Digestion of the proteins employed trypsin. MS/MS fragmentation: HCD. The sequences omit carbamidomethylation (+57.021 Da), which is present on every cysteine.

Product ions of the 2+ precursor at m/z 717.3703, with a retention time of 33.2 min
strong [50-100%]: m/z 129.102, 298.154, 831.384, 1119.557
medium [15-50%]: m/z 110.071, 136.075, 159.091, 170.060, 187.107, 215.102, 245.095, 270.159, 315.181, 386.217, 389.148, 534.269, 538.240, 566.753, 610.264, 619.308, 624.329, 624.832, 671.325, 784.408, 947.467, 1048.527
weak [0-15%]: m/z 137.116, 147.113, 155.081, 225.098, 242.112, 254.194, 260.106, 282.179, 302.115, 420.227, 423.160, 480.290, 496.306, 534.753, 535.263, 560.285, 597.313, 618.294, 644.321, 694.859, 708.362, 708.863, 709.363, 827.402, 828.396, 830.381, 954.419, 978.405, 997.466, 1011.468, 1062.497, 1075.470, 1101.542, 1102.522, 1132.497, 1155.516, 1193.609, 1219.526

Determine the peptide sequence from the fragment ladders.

Converting the precursor at m/z 717.3703 (2+) to neutral mass gives 1432.726 Da.

In the y series, reading runs from the C-terminus and begins at water plus a proton (19.018):
y1 147.113: +128.095 = K
y3 420.227: +273.114 = maybe C(+57.02) + L/I, or S + W; order not shown
y4 534.269: +114.042 = N
y5 671.325: +137.056 = H
y6 784.408: +113.083 = L/I
y7 947.467: +163.059 = Y
y8 1048.527: +101.060 = T
y9 1119.557: +71.030 = A
Delta mass, final y ion to intact peptide (MH+): 314.18 = maybe K + W; order not shown

b ions: N-terminus first, starting mass one proton (1.007):
b2 315.181: +314.174 = maybe K + W; order not shown
b3 386.217: +71.036 = A

Combined: <gap 314.174>ATYLHN<gap 273.114>K. These steps give only the mass of each gap. Any L could be I.

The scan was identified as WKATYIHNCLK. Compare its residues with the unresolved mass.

WK weighs 314.174, for the gap of 314.174.
C[Carbamidomethyl]L weighs 273.115, for the gap of 273.114.
The whole peptide comes to 1432.729 Da, against 1432.726 measured.

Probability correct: 0.99
Fragment matches: 1119.557 (y9), 129.102 (y1-H2O), 298.154 (b2-NH3), 159.091 (imm(W)), 1048.527 (y8), 671.325 (y5), 136.075 (imm(Y)), 315.181 (b2), 947.467 (y7), 624.832 (y10++ isotope), 534.269 (y4), 110.071 (imm(H)), 386.217 (b3), 624.329 (y10++), 784.408 (y6), 709.363 (precursor-NH3++ isotope), 708.863 (precursor-NH3++), 147.113 (y1), 1102.522 (y9-NH3), 1101.542 (y9-H2O), 708.362 (precursor-H2O++), 420.227 (y3), 644.321 (b10++), 560.285 (y9++)